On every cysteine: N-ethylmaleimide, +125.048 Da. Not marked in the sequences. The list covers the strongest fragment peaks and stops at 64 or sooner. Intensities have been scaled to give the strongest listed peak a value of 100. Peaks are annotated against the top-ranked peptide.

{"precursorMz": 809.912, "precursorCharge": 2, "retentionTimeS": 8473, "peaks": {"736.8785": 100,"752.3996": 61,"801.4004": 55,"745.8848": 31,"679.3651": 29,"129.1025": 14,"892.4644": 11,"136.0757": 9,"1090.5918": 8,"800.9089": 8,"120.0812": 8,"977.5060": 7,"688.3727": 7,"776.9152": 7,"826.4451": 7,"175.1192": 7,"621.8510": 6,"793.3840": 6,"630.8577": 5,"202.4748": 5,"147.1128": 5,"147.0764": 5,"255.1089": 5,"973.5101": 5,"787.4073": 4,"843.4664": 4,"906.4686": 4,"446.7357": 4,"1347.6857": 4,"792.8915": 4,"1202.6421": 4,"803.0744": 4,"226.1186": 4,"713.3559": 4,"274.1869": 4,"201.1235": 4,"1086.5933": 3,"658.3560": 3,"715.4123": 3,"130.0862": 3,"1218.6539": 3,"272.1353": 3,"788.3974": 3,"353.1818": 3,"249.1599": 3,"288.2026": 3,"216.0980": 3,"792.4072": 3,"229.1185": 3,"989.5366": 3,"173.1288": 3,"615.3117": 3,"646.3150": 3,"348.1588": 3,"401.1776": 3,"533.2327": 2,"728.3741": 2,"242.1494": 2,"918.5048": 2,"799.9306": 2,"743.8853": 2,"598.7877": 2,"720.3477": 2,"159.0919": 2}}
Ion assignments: y1 +Q (147.0764) | y4 +RDD (533.2327) | y5 +L (646.3150) | y6 +F (793.3840) | y7 +I (906.4686) | y8 +A (977.5060) | y9 +L (1090.5918) | y10 +Q (1218.6539) | y11 +E (1347.6857) | y12^2 +R (752.3996) | b2 +DR (272.1353) | b3 +E (401.1776) | b6 +QLA (713.3559) | b7 +I (826.4451) | b8 +F (973.5101) | b9 +L (1086.5933) | b10^2 +R (621.8510) | b11^2 +D (679.3651) | b12^2 +D (736.8785) | y12-17^2 (743.8853) | b2-17 (255.1089) | precursor-18^2 (800.9089) | precursor-17^2 (801.4004) | int. QL (242.1494) | imm F (120.0812)
Best hit: DREQLAIFLRDDQ (confidence 99%)
Modified residues: none
Chemical formula: C69H111N21O24
Intensity explained: 64%
Backbone bonds with an ion: 12 of 12
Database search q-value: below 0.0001
Neutral mass: 1617.809 Da
Stretches of unproven order: none

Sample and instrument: In terms of species, the sample is from Drosophila melanogaster. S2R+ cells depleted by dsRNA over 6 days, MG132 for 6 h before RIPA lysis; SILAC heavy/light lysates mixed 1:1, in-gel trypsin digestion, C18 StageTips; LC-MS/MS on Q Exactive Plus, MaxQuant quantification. The sample: strain: S2R+; material: cells; genotype: control knockdown (lacZ dsRNA). enzyme=trypsin. How were the spectra acquired? On Q Exactive Plus, using HCD.